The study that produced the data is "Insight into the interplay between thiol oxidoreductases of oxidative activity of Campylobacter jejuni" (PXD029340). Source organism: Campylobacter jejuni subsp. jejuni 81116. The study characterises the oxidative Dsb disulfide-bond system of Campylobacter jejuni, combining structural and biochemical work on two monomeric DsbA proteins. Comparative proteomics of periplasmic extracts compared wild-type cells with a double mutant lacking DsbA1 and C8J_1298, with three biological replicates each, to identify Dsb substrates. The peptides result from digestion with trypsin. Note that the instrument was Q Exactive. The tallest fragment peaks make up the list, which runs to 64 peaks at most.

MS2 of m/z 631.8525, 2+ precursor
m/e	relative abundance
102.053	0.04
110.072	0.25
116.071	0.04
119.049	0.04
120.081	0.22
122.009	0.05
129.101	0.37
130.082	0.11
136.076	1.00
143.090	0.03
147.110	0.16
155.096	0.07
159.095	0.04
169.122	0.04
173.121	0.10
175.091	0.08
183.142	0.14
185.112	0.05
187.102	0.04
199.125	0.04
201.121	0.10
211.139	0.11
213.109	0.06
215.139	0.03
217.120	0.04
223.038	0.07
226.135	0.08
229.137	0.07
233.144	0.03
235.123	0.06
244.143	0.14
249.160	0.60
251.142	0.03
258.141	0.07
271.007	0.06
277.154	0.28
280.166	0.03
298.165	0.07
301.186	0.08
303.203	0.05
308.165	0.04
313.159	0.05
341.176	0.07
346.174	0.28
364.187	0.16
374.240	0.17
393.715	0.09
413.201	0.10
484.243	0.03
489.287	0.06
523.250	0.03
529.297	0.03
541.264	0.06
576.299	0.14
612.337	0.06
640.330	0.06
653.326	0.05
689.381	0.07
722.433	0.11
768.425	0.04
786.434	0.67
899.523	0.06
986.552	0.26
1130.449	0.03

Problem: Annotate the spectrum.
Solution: 147.11 y1, 303.20 y3, 374.24 y4, 576.30 y6, 689.38 y7, 786.43 y8, 899.52 y9, 986.55 y10, 277.15 b2, 364.19 b3, 129.10 y1-H2O, 768.43 y8-H2O, 346.17 b3-H2O, 249.16 a2, 413.20 int. PLSD, 484.24 int. PLSDA, 541.26 int. PLSDAG, 136.08 immonium Y

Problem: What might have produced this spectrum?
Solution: YLSLPLSDAGVK (99%)

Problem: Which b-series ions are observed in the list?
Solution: b2 and b3.

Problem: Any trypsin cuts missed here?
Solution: The peptide contains none.